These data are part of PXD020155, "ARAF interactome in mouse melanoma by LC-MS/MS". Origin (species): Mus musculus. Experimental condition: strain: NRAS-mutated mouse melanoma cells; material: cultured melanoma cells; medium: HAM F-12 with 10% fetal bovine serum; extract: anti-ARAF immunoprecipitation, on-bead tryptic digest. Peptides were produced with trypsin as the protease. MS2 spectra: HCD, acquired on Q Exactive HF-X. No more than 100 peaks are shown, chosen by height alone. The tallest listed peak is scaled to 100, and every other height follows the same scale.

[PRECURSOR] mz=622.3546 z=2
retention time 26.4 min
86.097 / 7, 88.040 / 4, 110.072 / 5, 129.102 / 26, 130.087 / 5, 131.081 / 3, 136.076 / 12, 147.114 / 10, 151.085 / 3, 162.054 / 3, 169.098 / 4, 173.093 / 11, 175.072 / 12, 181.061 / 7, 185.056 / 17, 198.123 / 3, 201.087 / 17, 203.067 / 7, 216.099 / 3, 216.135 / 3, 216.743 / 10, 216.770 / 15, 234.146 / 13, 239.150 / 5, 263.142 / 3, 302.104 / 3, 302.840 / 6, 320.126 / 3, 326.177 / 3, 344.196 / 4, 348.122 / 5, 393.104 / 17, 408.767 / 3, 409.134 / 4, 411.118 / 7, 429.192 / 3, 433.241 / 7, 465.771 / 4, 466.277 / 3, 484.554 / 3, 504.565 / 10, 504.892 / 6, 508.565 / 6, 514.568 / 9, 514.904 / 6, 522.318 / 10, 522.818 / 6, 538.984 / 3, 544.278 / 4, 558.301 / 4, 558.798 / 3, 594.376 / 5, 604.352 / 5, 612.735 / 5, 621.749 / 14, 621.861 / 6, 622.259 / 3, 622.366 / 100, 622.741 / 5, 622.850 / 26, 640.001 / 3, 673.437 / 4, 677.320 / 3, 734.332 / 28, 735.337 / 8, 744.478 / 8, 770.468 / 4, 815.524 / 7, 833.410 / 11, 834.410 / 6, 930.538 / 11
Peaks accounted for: 147.11 (y1 +K), 673.44 (y5), 744.48 (y6 +A), 815.52 (y7 +A), 930.54 (y8 +D), 465.77 (y8 2+), 522.32 (y9 2+ +L), 201.09 (b2 +AE), 429.19 (b4 +LD), 129.10 (y1-H2O), 130.09 (y1-NH3), 173.09 (a2), 86.10 (L/I immonium), 88.04 (D immonium), 466.28 (y8 2+ iso1), 522.82 (y9 2+ iso1)
Proposed peptide: AELDAAEKLRK (firm, 99%)
Modifications: none | Elemental formula: C53H94N16O18 | Species: Mus musculus | Neutral mass: 1242.695 Da